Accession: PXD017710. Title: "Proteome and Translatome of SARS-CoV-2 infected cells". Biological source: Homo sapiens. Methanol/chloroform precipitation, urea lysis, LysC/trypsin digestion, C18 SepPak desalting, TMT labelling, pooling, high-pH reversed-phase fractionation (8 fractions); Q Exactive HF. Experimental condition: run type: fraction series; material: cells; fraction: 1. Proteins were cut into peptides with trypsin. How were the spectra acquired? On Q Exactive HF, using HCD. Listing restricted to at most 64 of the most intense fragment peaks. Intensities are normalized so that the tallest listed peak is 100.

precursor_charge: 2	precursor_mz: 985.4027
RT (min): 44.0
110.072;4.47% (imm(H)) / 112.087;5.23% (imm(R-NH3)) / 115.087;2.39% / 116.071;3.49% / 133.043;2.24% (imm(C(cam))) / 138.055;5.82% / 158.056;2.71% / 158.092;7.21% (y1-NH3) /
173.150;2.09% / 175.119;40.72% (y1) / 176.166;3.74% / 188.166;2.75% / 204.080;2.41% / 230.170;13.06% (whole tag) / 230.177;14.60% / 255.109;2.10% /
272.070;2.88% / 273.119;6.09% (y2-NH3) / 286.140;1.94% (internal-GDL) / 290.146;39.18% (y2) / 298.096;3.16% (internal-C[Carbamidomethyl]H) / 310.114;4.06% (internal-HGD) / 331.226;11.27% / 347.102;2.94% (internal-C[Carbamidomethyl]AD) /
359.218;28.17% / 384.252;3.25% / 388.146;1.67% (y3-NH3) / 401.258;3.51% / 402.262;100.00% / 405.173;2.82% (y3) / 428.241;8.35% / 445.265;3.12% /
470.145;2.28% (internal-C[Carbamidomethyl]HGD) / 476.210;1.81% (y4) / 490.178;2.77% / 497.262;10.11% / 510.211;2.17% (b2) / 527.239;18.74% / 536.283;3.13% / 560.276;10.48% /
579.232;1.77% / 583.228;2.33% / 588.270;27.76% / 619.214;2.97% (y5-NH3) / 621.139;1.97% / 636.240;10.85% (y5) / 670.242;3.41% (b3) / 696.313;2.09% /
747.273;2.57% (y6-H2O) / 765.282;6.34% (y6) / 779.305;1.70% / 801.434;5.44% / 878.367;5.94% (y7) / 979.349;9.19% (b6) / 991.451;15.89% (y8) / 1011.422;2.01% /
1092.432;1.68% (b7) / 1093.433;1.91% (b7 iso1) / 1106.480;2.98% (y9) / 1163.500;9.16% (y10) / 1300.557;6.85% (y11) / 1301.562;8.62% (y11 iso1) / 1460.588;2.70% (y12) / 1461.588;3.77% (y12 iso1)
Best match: [TMT6plex]-EC[Trioxidation]C[Carbamidomethyl]HGDLLEC[Carbamidomethyl]ADDR, fairly high, 90%
Modifications: a TMT 6/10/11-plex tag on the N-terminus, trioxidation on C2, carbamidomethylation on C3 and carbamidomethylation on C10
Theoretical neutral mass: 1968.7815 Da
Matched intensity: 45%
Bond coverage: 12 of 13
Measured neutral mass: 1968.791 Da
Order not shown by the fragments: E1-C2